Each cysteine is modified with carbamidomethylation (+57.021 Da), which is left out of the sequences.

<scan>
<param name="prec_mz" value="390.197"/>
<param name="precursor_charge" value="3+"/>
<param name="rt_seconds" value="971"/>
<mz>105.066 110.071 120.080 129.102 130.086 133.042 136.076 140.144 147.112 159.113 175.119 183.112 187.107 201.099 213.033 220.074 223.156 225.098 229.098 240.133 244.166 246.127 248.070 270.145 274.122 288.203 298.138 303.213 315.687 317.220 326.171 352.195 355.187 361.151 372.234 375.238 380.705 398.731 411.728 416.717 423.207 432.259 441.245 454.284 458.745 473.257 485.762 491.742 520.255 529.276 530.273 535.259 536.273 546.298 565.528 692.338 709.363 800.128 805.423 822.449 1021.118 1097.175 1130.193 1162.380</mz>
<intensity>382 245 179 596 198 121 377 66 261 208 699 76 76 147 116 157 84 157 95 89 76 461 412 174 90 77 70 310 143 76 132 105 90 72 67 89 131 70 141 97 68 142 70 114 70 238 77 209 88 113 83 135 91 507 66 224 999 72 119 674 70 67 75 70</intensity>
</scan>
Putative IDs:
1) VSCLYNEKR | near certain
Calculated monoisotopic mass: 1167.5706 Da | Backbone bonds with an ion: 8 of 8 | Precursor neutral mass: 1167.569 Da | Residues whose order the peaks leave open: none
Matched peaks: y1+ +R at 175.119 | y2+ +K at 303.213 | y3+ +E at 432.259 | y4+ +N at 546.298 | y5+ +Y at 709.363 | y5++ at 355.187 | y6+ +L at 822.449 | y6++ at 411.728 | y7++ +C at 491.742 | y8++ +S at 535.259 | b2+ +VS at 187.107 | y4-NH3+ at 529.276 | y5-NH3+ at 692.338 | y6-NH3+ at 805.423 | a2+ at 159.113 | internal SC-CO at 220.074 | internal CL-CO at 246.127 | internal SC at 248.070 | internal CL at 274.122 | internal SCL at 361.151 | immonium C(cam) at 133.042 | immonium Y at 136.076

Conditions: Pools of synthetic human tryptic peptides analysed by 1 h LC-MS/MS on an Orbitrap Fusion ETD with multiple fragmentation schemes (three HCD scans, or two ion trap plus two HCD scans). Recorded for this sample: run type: standard. MS2 fragmentation method: HCD. Origin: chemical peptide synthesis.